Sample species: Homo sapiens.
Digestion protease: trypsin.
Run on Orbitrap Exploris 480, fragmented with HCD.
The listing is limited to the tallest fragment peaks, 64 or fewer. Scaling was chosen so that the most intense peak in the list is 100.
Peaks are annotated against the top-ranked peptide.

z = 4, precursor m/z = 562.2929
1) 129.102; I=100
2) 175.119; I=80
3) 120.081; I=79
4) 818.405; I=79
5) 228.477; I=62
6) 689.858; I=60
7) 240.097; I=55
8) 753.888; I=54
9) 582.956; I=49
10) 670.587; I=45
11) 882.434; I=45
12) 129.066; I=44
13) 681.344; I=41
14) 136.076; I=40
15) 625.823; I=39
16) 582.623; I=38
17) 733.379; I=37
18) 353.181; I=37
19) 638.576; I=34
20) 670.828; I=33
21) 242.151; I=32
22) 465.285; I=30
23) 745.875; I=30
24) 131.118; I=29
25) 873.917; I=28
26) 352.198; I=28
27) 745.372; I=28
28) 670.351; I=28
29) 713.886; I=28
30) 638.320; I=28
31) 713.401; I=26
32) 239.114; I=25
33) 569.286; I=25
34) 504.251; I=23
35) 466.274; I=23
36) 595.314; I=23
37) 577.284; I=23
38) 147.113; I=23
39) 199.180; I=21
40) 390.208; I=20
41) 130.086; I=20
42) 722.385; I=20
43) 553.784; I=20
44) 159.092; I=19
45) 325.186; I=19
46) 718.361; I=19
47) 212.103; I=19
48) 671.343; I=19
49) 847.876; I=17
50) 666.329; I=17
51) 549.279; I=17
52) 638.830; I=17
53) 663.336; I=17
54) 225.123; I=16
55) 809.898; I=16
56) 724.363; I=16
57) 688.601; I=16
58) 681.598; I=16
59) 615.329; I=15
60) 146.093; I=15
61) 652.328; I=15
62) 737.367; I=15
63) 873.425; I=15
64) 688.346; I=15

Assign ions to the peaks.
175.119,y(1)
466.274,y(3)
595.314,y(4)
724.363,y(5)
569.286,y(8)^2
625.823,y(9)^2
689.858,y(10)^2
753.888,y(11)^2
818.405,y(12)^2
882.434,y(13)^2
681.344,y(10)-NH3^2
745.372,y(11)-NH3^2
809.898,y(12)-NH3^2
873.425,y(13)-H2O^2
873.917,y(13)-NH3^2
239.114,b(2)-H2O
240.097,b(2)-NH3
352.198,b(3)-H2O
353.181,b(3)-NH3
465.285,b(4)-H2O
722.385,b(6)-H2O
242.151,int(QL)
136.076,imm(Y)
745.875,y(11)-NH3^2 iso1

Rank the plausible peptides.
QQLLQEQQLREQEEYKR [very high]

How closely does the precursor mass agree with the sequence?
Against the calculated m/z of 562.2936, the error is -1.2 ppm.

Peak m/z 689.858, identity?
m/z 689.858, ion y(10)^2, the last 10 residues (QLREQEEYKR), charge 2+.

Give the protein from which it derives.
Mitogen-activated protein kinase kinase kinase kinase 4 (MAP4K4, O95819), residues 373 to 389.